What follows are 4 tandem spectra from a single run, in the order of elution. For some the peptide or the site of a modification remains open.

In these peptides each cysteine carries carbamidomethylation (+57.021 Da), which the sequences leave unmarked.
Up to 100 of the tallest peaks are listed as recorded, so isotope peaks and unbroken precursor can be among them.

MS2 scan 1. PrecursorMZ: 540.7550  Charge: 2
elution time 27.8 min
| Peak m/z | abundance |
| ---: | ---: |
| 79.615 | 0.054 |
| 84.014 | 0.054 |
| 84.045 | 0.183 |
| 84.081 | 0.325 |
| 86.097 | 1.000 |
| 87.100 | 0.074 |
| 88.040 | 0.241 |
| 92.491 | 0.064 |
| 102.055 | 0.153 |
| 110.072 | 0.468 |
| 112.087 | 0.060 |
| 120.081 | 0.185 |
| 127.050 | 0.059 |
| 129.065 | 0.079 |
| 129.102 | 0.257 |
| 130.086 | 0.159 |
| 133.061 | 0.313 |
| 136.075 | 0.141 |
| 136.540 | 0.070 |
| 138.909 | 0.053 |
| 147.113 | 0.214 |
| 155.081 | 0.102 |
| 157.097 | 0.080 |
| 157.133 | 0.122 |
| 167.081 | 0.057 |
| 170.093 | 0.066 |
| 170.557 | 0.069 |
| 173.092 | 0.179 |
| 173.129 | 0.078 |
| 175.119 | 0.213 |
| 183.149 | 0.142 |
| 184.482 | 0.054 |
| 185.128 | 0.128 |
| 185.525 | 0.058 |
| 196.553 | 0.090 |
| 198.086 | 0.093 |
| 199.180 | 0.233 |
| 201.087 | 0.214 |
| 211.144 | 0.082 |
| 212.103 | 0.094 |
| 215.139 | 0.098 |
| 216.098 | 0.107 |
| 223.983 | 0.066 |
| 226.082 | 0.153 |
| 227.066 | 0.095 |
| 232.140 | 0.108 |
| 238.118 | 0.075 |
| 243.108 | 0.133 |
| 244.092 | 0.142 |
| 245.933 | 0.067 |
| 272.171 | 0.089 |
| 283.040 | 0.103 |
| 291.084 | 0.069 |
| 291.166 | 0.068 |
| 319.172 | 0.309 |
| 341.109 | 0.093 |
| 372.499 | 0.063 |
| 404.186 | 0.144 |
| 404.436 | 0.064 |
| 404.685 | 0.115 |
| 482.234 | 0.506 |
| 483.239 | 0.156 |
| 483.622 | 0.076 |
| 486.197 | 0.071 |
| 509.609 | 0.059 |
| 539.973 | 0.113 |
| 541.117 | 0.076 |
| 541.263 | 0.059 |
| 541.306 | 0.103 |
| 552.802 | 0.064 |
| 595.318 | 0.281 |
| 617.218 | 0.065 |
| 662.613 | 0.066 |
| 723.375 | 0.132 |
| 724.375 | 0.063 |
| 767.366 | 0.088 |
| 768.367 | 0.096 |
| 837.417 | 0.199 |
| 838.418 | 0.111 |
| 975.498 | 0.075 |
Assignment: DQNQLYSGR
How sure: 0.99
Other candidates: none
Calculated monoisotopic mass: 1079.4996 Da; Matched intensity: 40%; Precursor neutral mass: 1079.495 Da; Stretches of unproven order: D1-Q2
Annotation:
ion	m/z
immonium Q-NH3	84.045
immonium L/I	86.097
immonium L/I iso1	87.100
a1	88.040
immonium R-NH3	112.087
immonium Y	136.075
y1	175.119
a2	216.098
b2-H2O	226.082
b2-NH3	227.066
y2	232.140
b2	244.092
y3	319.172
b3-NH3	341.109
y4	482.234
y4 iso1	483.239
b4	486.197
y5	595.318
y6	723.375
y6 iso1	724.375
y7	837.417
y7 iso1	838.418

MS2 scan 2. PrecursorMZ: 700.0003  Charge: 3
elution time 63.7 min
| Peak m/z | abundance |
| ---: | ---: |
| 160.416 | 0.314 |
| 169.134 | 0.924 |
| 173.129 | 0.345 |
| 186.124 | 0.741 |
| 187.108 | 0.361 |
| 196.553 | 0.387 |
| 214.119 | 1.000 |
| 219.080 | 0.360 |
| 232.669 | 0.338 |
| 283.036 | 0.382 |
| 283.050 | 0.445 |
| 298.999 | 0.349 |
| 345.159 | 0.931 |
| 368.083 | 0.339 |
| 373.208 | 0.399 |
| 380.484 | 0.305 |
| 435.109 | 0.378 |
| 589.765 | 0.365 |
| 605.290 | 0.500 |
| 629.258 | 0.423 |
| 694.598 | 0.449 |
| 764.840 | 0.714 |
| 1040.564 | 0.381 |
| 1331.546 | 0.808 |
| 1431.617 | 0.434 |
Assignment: NVMLLPVGSSDDGAHSQNEK
How sure: 0.60
Other candidates: something else (prob. 0.40)
Precursor neutral mass: 2096.979 Da
Annotation:
ion	m/z
a2	186.124
b2	214.119
b3	345.159
y5	605.290
y12-NH3++	629.258
y13	1331.546

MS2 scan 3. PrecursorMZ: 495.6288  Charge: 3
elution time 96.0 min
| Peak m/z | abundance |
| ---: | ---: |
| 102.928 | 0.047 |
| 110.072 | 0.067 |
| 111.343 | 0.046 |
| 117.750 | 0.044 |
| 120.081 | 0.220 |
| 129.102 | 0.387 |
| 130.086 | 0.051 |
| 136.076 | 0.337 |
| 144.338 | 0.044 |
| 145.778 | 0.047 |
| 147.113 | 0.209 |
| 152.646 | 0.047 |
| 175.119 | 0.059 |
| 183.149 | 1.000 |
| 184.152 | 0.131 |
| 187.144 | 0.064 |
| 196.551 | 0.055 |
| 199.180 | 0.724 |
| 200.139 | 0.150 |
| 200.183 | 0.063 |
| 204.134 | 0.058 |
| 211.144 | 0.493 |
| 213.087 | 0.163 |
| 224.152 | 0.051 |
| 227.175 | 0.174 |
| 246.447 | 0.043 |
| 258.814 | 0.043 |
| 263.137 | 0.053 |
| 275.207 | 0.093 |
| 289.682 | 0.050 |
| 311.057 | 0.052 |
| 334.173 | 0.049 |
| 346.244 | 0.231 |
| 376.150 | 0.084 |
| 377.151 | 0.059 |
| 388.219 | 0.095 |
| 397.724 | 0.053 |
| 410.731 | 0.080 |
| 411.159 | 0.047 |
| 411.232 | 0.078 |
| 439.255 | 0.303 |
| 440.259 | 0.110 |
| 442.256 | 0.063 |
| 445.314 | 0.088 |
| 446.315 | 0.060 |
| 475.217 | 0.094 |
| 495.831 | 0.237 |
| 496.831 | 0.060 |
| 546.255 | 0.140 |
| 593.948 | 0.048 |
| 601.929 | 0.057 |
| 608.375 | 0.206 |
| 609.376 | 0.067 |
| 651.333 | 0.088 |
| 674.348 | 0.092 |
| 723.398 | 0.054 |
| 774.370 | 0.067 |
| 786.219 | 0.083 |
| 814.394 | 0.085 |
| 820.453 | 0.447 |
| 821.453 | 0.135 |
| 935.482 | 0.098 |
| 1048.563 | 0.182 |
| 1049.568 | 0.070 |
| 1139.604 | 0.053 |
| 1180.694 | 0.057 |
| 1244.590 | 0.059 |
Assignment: LLPILDPDYVAKK
How sure: 0.99
Other candidates: none
Calculated monoisotopic mass: 1483.8650 Da; Matched intensity: 53%; Precursor neutral mass: 1483.865 Da; Stretches of unproven order: P3-I4
Annotation:
ion	m/z
y1-H2O	129.102
y1-NH3	130.086
immonium Y	136.076
y1	147.113
a2	199.180
a2 iso1	200.183
b2	227.175
y2	275.207
YVA internal	334.173
y3	346.244
PDY internal	376.150
y7++	410.731
y7++ iso1	411.232
PILD internal	439.255
PILD internal iso1	440.259
y4	445.314
PDYV internal	475.217
PDYVA internal	546.255
y5	608.375
y5 iso1	609.376
PILDPD internal	651.333
PDYVAK internal	674.348
y6	723.398
y7	820.453
y7 iso1	821.453
y8	935.482
y9	1048.563
y9 iso1	1049.568

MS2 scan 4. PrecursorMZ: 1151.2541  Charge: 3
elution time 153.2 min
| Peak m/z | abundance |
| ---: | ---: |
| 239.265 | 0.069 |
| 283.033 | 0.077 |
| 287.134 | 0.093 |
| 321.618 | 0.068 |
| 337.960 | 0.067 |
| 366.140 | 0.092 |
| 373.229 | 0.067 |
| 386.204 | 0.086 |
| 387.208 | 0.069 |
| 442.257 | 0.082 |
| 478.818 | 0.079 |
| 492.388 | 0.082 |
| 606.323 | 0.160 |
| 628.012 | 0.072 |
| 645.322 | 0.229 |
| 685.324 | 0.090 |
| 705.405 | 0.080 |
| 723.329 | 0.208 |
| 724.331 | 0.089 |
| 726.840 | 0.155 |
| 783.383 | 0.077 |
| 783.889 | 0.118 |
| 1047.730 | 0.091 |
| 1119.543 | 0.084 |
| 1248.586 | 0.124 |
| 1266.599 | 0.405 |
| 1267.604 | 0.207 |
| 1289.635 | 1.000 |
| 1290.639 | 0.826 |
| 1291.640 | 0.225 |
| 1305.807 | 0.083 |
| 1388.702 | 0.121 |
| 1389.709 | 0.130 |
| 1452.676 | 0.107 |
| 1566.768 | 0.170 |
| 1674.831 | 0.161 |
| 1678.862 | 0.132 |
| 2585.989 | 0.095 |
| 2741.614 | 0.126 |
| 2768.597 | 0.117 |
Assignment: GPGGDEPLPEGLFWLLVTGQVPTEEQVSWVSK
How sure: 0.90
Other candidates: none
Calculated monoisotopic mass: 3450.7347 Da; Matched intensity: 66%; Precursor neutral mass: 3450.740 Da; Stretches of unproven order: G1-L8, P9-F13, L15-V17, T18-Q20, P22-V27, S28-K32
Annotation:
ion	m/z
TGQ internal	287.134
b5-H2O	366.140
VTGQ internal	386.204
y5	606.323
y11++	645.322
b8	723.329
b8 iso1	724.331
b13-H2O	1248.586
b13	1266.599
b13 iso1	1267.604
y11	1289.635
y11 iso1	1290.639
y11 iso2	1291.640
y12	1388.702
y12 iso1	1389.709
b14	1452.676
y15	1674.831

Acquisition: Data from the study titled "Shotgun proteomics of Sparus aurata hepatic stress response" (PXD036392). Species: Sparus aurata. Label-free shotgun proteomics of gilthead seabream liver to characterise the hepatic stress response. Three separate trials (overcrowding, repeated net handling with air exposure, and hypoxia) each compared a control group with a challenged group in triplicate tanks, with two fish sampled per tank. Sample conditions: material: liver; trial: overcrowding; time: 54 days. Proteins were cut into peptides with trypsin. Acquisition was done on Q Exactive.